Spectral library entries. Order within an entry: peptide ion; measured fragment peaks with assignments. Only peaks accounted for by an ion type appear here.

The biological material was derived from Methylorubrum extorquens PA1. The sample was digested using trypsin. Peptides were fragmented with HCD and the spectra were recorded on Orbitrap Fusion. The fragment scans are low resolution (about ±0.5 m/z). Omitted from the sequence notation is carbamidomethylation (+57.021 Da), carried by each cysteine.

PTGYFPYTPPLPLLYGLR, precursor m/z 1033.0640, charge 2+
(136.0,94) Y immonium
(171.1,134) a2
(199.1,145) b2
(238.1,239) b3-18
(345.2,112) y3
(391.2,562) a4
(419.2,491) b4
(538.3,521) a5
(548.2,209) b5-18
(566.2,357) b5
(567.3,116) b5 iso1
(569.9,365) y10(2+)
(831.6,120) y7
(899.5,125) a8
(909.6,167) b8-18
(927.5,191) b8
(1041.8,101) y9
(1121.4,102) b10
(1138.8,999) y10
(1239.8,104) y11
(1499.9,453) y13
Confidence: confident